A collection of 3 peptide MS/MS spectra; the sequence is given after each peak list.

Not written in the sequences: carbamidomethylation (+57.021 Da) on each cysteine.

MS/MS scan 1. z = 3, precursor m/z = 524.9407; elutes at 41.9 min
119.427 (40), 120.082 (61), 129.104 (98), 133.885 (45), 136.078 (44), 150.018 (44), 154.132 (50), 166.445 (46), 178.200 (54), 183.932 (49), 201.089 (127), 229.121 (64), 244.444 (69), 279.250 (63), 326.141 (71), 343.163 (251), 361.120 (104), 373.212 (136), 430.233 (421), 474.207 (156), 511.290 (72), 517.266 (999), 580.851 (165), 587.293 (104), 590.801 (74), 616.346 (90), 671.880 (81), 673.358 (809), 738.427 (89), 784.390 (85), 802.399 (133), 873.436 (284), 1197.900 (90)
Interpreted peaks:
129.104 y1-H2O
201.089 int(AE)
229.121 b2
326.141 b3-NH3
343.163 b3
361.120 int(DNM)
373.212 y3
430.233 y4
474.207 b4
517.266 y5
587.293 b5
616.346 y6
673.358 y7
784.390 y8-H2O
802.399 y8
873.436 y9
Candidate peptides:
1. LDNMLLAEGVSGPEK (99%)
Calculated mass: 1571.7865 Da | Mass error: +8.7 ppm

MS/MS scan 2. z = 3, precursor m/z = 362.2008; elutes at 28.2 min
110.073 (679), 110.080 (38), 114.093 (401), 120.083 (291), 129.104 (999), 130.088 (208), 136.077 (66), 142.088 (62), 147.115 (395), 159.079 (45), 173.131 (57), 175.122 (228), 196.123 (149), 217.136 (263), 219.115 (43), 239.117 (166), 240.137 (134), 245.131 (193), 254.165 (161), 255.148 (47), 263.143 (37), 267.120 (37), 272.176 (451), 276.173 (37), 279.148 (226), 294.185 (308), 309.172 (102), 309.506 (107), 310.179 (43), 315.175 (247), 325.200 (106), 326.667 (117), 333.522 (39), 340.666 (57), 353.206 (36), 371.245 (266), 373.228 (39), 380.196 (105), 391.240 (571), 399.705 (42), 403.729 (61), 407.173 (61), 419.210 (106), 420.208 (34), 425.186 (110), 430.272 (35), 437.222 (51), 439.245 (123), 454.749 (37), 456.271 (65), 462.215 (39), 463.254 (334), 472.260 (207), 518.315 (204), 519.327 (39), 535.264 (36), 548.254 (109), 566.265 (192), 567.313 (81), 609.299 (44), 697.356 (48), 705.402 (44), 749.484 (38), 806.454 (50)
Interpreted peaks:
110.073 imm H
114.093 a1
120.083 imm F
129.104 y1-H2O
130.088 y1-NH3
142.088 b1
147.115 y1
159.079 int(TG)
196.123 y3 2+
217.136 int(PF-CO)
219.115 b4 2+
239.117 int(HT)
245.131 int(PF)
276.173 y2-H2O
279.148 b2
294.185 y2
315.175 y8 3+
353.206 y6 2+
373.228 y3-H2O
380.196 b3
391.240 y3
403.729 y7 2+
419.210 b4-H2O
425.186 int(HTGE)
437.222 b4
463.254 y8-H2O 2+
472.260 y8 2+
548.254 b5-H2O
566.265 b5
705.402 y6
806.454 y7
Candidate peptides:
1. (ac)-VHTGEKPFK (99%)
Calculated mass: 1083.5713 Da | Mass error: +8.5 ppm

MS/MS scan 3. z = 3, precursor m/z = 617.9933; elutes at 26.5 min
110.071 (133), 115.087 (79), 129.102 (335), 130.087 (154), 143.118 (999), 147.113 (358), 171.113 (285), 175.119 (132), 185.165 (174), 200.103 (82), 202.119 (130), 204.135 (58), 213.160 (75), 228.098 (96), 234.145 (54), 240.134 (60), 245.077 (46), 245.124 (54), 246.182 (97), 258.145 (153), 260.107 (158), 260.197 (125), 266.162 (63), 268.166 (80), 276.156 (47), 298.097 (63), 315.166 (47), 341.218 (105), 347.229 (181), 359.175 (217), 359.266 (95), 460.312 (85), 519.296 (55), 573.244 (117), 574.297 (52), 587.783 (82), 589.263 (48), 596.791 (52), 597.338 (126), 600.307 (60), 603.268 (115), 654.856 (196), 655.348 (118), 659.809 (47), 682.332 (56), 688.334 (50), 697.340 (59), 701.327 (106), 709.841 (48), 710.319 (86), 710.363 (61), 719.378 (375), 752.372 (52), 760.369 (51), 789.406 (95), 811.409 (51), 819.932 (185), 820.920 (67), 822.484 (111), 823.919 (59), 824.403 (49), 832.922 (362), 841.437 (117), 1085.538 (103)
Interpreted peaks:
110.071 imm H
129.102 y1-H2O
130.087 y1-NH3
143.118 a2
147.113 y1
171.113 b2
240.134 b3-H2O
245.077 int(ED)
245.124 int(SR(cit))
246.182 y2
258.145 b3
347.229 y3
460.312 y4
597.338 y11 2+
654.856 y12 2+
719.378 y13 2+
789.406 y14-NH3 2+
822.484 y8
832.922 y15-NH3 2+
841.437 y15 2+
Candidate peptides:
1. AVSR(cit)EDSQRPGAHLTVK (99%)
Calculated mass: 1850.9599 Da | Mass error: -1.0 ppm

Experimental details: Biological source: Homo sapiens. The digestion used trypsin. Dissociation method: HCD.